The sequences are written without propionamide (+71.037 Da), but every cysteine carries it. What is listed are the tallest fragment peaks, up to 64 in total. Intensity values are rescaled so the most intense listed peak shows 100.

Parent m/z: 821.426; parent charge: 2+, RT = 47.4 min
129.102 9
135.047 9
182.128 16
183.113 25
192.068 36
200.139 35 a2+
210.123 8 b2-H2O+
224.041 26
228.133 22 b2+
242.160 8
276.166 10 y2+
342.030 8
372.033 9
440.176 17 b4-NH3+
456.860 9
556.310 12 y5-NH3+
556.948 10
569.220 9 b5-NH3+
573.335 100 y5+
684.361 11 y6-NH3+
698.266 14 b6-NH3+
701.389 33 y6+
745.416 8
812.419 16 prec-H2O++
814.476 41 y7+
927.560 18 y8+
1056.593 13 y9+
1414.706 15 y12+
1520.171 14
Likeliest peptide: QVNDEELLQPSLTR (0.99)
Theoretical neutral mass: 1640.8370 Da
Explained intensity: 67%
Backbone bonds with an ion: 7 of 13
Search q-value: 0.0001
Protein's organism: Mus musculus

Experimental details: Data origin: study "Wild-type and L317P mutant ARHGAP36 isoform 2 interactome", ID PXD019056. The biological source of the sample is Mus musculus. Conditions of this sample: strain: NIH-3T3; material: fibroblast cells; treatment: retroviral transduction of ARHGAP36-LAP; time: 24 hours after transduction; medium: DMEM with 10% calf serum; extract: LAP tandem affinity purification (anti-GFP and S-protein beads), on-bead digest. The peptides come from proteins digested with trypsin.